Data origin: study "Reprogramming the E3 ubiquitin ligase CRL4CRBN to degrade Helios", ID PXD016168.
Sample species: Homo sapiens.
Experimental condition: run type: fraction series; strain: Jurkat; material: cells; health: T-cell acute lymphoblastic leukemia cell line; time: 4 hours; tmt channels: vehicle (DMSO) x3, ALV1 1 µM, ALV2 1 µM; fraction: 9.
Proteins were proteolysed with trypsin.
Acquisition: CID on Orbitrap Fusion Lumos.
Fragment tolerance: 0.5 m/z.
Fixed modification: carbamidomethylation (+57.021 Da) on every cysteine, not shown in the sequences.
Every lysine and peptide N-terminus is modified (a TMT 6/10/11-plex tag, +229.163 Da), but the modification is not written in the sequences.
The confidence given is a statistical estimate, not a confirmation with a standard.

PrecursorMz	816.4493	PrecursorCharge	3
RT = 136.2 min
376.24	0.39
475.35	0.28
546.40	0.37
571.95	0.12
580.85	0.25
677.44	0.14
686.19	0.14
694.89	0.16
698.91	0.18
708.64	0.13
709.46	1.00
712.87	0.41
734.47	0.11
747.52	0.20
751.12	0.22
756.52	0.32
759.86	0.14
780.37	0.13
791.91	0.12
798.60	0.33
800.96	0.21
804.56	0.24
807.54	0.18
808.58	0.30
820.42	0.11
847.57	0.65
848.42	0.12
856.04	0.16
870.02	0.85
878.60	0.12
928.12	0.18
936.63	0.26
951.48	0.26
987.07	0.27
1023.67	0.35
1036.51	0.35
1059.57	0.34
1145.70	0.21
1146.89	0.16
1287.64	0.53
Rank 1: FTAQGLPDLN(+0.98)HSQVYAVK, 0.95
PTMs: deamidation on N10; Formula: C106[13C]8H177N25[15N]2O32; Error: -0.1 ppm; Matched intensity: 76%; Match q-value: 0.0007; Measured neutral mass: 2446.326 Da; Residues whose order the peaks leave open: F1-Q4, P7-D8, L9-N10
Peaks accounted for: 709.46: y4; 870.02: b14 2+; 847.57: b6; 1287.64: b10; 712.87: b11 2+; 376.24: y1; 546.40: y3; 1023.67: y7; 1036.51: b17 2+ or y17 2+; 1059.57: b8; 756.52: b12 2+; 808.58: y5; 475.35: y2; 987.07: b16 2+; 936.63: y6; 951.48: b15 2+; 580.85: y8 2+; 800.96: y12 2+; 747.52: b12-H2O 2+; 694.89: y10 2+; 677.44: b4; 791.91: y12-H2O 2+; 848.42: b6 13C; 820.42: b13 2+; 734.47: b5